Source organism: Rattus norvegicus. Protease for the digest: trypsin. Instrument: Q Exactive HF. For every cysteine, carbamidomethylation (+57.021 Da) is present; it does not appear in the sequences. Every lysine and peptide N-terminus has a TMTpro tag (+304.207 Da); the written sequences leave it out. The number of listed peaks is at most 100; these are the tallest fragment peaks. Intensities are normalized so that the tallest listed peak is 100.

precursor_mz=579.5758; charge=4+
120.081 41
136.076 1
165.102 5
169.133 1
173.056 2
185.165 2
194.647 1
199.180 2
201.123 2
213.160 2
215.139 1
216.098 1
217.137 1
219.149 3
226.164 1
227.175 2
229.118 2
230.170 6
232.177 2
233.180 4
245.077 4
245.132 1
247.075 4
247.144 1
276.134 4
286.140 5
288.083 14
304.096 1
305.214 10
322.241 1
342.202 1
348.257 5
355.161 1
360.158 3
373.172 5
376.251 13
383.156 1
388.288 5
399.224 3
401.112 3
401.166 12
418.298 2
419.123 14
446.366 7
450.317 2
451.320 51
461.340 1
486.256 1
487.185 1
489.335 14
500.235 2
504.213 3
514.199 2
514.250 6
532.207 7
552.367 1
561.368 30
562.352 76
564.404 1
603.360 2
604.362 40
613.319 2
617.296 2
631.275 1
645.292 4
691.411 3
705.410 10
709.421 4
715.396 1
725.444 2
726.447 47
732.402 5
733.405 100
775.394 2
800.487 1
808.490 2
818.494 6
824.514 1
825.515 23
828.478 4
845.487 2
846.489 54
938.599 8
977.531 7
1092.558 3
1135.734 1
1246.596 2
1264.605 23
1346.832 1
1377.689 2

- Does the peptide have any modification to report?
  No reportable modification.

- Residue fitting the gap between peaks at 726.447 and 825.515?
  The interval measures 99.068 and matches valine (V), residue mass 99.068.

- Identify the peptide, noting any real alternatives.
  ALDELMDGDIIVFQK
How sure: near certain, 99%
Not ruled out: none

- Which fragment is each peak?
  120.081 = immonium F, 173.056 = internal DG, 185.165 = internal IV-CO, 199.180 = internal II-CO, 201.123 = internal LD-CO, 213.160 = internal IV, 217.137 = internal LM-CO, 219.149 = internal VF-CO, 226.164 = y1++, 227.175 = internal II, 229.118 = internal LD, 245.077 = internal DE, 245.132 = internal LM, 247.075 = internal MD, 247.144 = internal VF, 276.134 = internal FQ, 286.140 = internal GDI, 288.083 = internal DGD, 304.096 = internal MDG, 305.214 = intact tag, 342.202 = internal DII, 348.257 = a1, 360.158 = internal LMD, 376.251 = b1, 399.224 = internal GDII, 401.166 = internal DGDI, 419.123 = internal MDGD, 451.320 = y1, 461.340 = a2, 489.335 = b2, 561.368 = y2-H2O, 562.352 = y2-NH3, 603.360 = y8-H2O++, 604.362 = b3, 705.410 = a4, 709.421 = y3-NH3, 715.396 = b4-H2O, 726.447 = y3, 733.405 = b4, 808.490 = y4-NH3, 818.494 = a5, 825.515 = y4, 828.478 = b5-H2O, 846.489 = b5, 938.599 = y5, 977.531 = b6, 1092.558 = b7, 1246.596 = b9-H2O, 1264.605 = b9, 1377.689 = b10

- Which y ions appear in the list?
  y1, y3, y4 and y5.

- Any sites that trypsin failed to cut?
  It has none.

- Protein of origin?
  Ubiquitin carboxyl-terminal hydrolase 7 (Usp7, Q4VSI4), residues 757 to 771.

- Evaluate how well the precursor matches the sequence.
  The m/z calculates to 579.5758, so the error is +0.1 ppm.